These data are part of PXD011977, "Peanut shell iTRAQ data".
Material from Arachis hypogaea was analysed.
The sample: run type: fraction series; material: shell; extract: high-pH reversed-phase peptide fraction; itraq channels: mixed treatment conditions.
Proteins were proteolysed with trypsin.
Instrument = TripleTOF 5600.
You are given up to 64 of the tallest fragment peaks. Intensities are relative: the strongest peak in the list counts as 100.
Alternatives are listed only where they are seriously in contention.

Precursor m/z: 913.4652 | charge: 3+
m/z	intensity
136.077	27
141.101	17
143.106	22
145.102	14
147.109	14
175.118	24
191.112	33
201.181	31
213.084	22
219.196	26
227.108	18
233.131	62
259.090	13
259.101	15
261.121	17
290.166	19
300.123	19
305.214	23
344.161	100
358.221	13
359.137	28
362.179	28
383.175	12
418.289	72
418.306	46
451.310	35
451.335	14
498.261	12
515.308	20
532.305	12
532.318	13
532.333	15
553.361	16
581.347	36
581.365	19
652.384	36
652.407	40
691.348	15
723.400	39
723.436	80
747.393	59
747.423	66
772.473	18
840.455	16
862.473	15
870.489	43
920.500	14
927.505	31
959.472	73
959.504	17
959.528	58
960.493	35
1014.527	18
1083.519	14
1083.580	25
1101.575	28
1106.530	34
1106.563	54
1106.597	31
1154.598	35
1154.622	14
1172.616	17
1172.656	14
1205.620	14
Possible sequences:
* [iTRAQ8plex]-IYAAFGSSAPYTVFPDSQPFLR, 99%
Monoisotopic mass: 2737.4059 Da; Mass error: -11.7 ppm; Intensity explained: 32%; Bond coverage: 13 of 21; Observed mass: 2737.374 Da
Peak labels: {"imm Y": 136.077, "y1": 175.118, "b1": 418.289, "y4-NH3": 515.308, "y4": 532.318, "a2": 553.361, "b2": 581.365, "b3": 652.407, "b4": 723.436, "y6": 747.423, "b5": 870.489, "y8": 959.504, "b8-H2O": 1083.580, "b8": 1101.575, "y9": 1106.563, "b9-H2O": 1154.622, "b9": 1172.616, "y10": 1205.620}